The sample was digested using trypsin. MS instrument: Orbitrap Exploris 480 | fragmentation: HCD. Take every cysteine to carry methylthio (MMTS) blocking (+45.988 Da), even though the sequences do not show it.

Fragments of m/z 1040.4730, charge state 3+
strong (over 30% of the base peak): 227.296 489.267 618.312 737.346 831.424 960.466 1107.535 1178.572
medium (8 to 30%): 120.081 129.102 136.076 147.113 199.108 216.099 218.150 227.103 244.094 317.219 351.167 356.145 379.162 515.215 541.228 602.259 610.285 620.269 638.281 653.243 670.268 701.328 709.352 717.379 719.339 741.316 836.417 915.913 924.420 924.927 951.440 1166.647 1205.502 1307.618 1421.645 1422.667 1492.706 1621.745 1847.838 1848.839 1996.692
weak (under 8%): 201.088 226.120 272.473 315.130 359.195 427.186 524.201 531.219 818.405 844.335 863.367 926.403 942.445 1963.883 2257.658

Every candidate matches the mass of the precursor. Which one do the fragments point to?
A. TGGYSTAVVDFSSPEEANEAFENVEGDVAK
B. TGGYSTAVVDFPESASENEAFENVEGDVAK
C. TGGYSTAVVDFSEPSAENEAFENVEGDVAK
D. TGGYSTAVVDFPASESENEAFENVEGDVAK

Best fit: A

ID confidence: 99%
Matched peaks:
- 120.081: immonium F
- 129.102: y1-H2O
- 136.076: immonium Y
- 147.113: y1
- 199.108: int. PE-CO
- 201.088: int. EA
- 216.099: b3
- 218.150: y2
- 227.103: int. PE
- 244.094: int. NE
- 315.130: int. EAN
- 317.219: y3
- 351.167: a4
- 356.145: int. PEE
- 359.195: y7++
- 379.162: b4
- 427.186: int. PEEA
- 489.267: y5
- 541.228: int. PEEAN
- 610.285: a7
- 618.312: y6
- 620.269: b7-H2O
- 638.281: b7
- 670.268: int. PEEANE
- 709.352: a8
- 717.379: y7
- 719.339: b8-H2O
- 737.346: b8
- 818.405: b9-H2O
- 831.424: y8
- 836.417: b9
- 915.913: y17-NH3++
- 924.420: y17++
- 924.927: y17++ M+1
- 951.440: b10
- 960.466: y9
- 1107.535: y10
- 1178.572: y11
- 1307.618: y12
- 1421.645: y13
- 1492.706: y14
- 1621.745: y15
- 1847.838: y17
- 1848.839: y17 M+1